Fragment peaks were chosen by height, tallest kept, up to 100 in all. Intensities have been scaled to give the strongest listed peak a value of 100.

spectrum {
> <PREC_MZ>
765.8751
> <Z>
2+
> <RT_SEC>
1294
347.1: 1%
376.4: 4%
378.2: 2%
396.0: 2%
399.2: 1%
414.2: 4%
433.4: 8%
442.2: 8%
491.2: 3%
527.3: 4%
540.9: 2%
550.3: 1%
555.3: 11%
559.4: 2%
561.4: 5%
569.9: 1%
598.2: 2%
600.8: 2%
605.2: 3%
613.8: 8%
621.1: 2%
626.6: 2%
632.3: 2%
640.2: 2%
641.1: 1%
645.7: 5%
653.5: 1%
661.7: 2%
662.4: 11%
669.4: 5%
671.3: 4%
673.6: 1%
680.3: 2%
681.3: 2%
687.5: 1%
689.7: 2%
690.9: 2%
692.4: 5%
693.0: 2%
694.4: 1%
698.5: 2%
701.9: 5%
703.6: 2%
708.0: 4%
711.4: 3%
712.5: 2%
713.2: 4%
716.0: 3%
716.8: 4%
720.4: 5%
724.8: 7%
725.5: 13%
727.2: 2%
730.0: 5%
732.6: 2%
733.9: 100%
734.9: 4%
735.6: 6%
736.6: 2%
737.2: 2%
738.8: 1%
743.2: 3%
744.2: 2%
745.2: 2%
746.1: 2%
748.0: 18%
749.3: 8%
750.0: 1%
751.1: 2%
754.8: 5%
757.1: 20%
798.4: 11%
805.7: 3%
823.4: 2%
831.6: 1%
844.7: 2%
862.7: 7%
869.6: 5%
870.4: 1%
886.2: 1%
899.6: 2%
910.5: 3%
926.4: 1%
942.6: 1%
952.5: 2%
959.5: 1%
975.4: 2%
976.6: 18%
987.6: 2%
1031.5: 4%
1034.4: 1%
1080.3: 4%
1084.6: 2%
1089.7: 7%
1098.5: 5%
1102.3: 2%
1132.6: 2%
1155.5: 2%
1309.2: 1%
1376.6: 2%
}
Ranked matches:
1. [Acetyl]-M[Oxidation]DHLNEATQGK[TMT6plex]: 99%
Mods: acetylation on the N-terminus, oxidation on M1 and a TMT 6/10/11-plex tag on K11
Error: +0.6 ppm
Share of listed intensity explained: 29%
Backbone bonds with an ion: 9 of 10
Species: Homo sapiens
Residues the ladder does not order: M1-D2
Peaks accounted for: prec-H2O²⁺ at 757.1, y7 at 976.6, b4 at 555.3, y4 at 662.4, b6 at 798.4, y9²⁺ at 613.8, b3 at 442.2, y2 at 433.4, y6 at 862.7, y8 at 1089.7, b9 at 1098.5, b5 at 669.4, y3 at 561.4, a4 at 527.3, a3 at 414.2, y1 at 376.4

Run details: Taxon: Homo sapiens. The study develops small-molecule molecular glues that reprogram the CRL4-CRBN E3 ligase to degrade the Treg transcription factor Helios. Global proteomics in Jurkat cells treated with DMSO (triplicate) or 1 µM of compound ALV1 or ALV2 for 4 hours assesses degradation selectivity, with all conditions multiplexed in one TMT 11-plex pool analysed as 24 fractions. Recorded for this sample: run type: fraction series; strain: Jurkat; material: cells; health: T-cell acute lymphoblastic leukemia cell line; time: 4 hours; tmt channels: vehicle (DMSO) x3, ALV1 1 µM, ALV2 1 µM; fraction: 20. Digested with trypsin. The mass spectrometer used was Orbitrap Fusion Lumos, with CID as the fragmentation method. Fragment m/z values are accurate only to about 0.5.